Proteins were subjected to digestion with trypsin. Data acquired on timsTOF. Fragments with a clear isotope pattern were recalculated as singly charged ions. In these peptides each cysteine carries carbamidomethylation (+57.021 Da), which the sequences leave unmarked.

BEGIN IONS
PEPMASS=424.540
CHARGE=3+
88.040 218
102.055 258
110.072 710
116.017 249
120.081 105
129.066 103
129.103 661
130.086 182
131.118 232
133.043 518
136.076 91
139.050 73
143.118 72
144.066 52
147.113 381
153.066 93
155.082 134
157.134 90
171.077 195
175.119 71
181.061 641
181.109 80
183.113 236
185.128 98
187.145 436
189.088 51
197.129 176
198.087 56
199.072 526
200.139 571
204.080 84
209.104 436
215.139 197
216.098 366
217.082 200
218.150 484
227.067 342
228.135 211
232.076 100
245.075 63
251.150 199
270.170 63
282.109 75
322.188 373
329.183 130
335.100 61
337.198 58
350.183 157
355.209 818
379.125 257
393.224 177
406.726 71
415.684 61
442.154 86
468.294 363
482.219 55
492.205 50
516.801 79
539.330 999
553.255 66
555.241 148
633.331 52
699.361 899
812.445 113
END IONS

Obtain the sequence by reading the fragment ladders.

The neutral mass is 1270.598 Da for the 3+ precursor at m/z 424.540.

Here is the y series, read from the C-terminus and starting from water plus a proton (19.018):
y1 147.113: +128.095 = K
y2 218.150: +71.037 = A
y3 355.209: +137.059 = H
y4 468.294: +113.085 = L/I
y5 539.330: +71.036 = A
y6 699.361: +160.031 = C(+57.02)
y7 812.445: +113.084 = L/I
The gap from the last y ion to the whole peptide (MH+) is 459.16, which corresponds to a gap that this step does not resolve

Sequence with mass gaps: (459.16 Da)LCALHAK. L stands for leucine or isoleucine, which have the same mass.

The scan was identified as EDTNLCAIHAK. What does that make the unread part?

- EDTN: calculated 459.160, observed 459.16
Its calculated mass is 1270.598 Da, and the precursor gives 1270.598.

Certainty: 99%
Fragment matches: 147.11 y(1); 218.15 y(2); 355.21 y(3); 468.29 y(4); 539.33 y(5); 270.17 y(5)++; 699.36 y(6); 350.18 y(6)++; 812.45 y(7); 406.73 y(7)++; 245.08 b(2); 129.10 y(1)-H2O; 130.09 y(1)-NH3; 200.14 y(2)-H2O; 337.20 y(3)-H2O; 227.07 b(2)-H2O; 442.15 b(4)-H2O; 555.24 b(5)-H2O; 102.06 a(1); 217.08 a(2); 157.13 AI-CO internal; 181.11 HA-CO internal; 185.13 AI internal; 198.09 TN-H2O internal; 204.08 CA-CO internal; 209.10 HA internal; 216.10 TN internal; 228.14 NL internal; 232.08 CA internal; 251.15 IH internal; 322.19 AIH internal; 329.18 TNL internal; 393.22 AIHA internal; 482.22 CAIH internal; 88.04 immonium D; 110.07 immonium H; 133.04 immonium C(cam)